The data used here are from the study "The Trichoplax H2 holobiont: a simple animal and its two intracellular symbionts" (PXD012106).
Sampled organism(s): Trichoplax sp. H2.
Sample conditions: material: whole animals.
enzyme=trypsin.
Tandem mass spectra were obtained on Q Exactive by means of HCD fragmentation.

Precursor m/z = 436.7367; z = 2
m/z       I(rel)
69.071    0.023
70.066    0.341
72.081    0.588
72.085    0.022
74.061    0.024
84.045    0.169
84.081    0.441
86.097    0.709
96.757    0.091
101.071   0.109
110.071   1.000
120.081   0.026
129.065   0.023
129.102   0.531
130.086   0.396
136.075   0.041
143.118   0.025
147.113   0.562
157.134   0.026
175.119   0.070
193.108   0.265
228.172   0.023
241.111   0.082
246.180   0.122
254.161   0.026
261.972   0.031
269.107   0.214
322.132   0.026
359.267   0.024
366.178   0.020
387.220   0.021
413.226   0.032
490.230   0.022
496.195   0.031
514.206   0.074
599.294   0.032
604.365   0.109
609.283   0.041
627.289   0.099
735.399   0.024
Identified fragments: immonium V = 72.081, immonium K-NH3 = 84.081, immonium L/I = 86.097, immonium H = 110.071, y1-H2O = 129.102, y1-NH3 = 130.086, y1 = 147.113, y2-H2O = 228.172, a2 = 241.111, y2 = 246.180, b2 = 269.107, b3-H2O = 322.132, y3 = 359.267, internal-SSLV = 387.220, b5-H2O = 496.195, b5 = 514.206, a6 = 599.294, y6 = 604.365, b6-H2O = 609.283, b6 = 627.289, y7 = 735.399
Assignment: HMASSLVK
Confidence in the match: very strong
Chemical formula: C37H65N11O11S; Calculated mass: 871.4586 Da; Mass error: +0.3 ppm; Cleavages seen: 5 of 7; Order taken from the database: A3-S5